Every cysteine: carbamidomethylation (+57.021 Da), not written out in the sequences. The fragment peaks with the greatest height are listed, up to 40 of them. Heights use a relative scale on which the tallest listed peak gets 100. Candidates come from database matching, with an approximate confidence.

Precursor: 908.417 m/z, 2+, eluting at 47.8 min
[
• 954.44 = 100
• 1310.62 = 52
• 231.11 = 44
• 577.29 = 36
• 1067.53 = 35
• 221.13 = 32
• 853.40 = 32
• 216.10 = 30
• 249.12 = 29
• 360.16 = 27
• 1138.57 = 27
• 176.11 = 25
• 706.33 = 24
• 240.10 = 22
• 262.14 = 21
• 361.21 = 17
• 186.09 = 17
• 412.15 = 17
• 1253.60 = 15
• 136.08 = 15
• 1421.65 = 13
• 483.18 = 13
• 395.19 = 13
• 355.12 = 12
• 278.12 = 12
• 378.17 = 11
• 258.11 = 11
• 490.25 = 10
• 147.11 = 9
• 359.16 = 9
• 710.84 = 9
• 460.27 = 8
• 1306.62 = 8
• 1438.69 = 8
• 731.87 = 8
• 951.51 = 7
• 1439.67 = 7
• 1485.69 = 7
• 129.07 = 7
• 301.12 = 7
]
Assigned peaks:
y1 147.11
y2 262.14
y3 361.21
y4 490.25
y5 577.29
y6 706.33
y7 853.40
y8 954.44
y9 1067.53
y10 1138.57
y11 1253.60
y12 1310.62
b2 249.12
b3 378.17
y13-NH3 1421.65
y13-H2O^2 710.84
b2-H2O 231.11
b3-H2O 360.16
a2 221.13
int QG 186.09
int EQ-H2O 240.10
int EQ 258.11
int QGD 301.12
int TEQ 359.16
Rank 1: FTEQGDAITFESEVDK
Confidence: very high, 99%
Modifications: none
Molecular formula: C79H118N18O31
Monoisotopic mass: 1814.8210 Da
Explained intensity: 75%
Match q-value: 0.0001
Neutral mass: 1814.819 Da

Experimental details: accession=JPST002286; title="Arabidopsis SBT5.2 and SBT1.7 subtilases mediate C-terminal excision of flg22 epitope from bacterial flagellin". Conditions of this sample: organism: Arabidopsis thaliana; strain: Columbia; material: submerged culture medium; genotype: wild type; medium: B5 liquid medium with 1% sucrose; extract: Lys-C/trypsin digest. The enzyme used for digestion was trypsin. Fragmentation: HCD; instrument: Q Exactive.